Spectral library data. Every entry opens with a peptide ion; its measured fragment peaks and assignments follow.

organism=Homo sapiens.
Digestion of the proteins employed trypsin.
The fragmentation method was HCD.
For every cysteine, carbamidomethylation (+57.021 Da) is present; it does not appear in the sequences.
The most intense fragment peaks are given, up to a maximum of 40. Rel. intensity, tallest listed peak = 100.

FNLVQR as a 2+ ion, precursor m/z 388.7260
110.072 -- 12
120.081 -- 100 imm(F)
129.103 -- 8
130.087 -- 3
136.076 -- 4
147.113 -- 5
158.093 -- 3 y1-17
159.092 -- 3
175.087 -- 3
175.119 -- 29 y1
185.165 -- 4
199.181 -- 15
200.140 -- 3 int NL-28
217.098 -- 22
228.134 -- 4 int NL
234.124 -- 5 a2
245.092 -- 14 b2-17
262.119 -- 32 b2
282.182 -- 3
284.010 -- 4
286.152 -- 13 y2-17
303.178 -- 34 y2
330.182 -- 12
338.183 -- 3
402.246 -- 38 y3
423.236 -- 7
429.250 -- 11
498.306 -- 3 y4-17
515.331 -- 68 y4
522.305 -- 4
525.317 -- 3
533.284 -- 6
534.269 -- 5
551.294 -- 30
563.297 -- 4
595.323 -- 3
612.347 -- 23 y5-17
629.374 -- 45 y5
640.343 -- 3
664.377 -- 11
Confidence in the match: 99%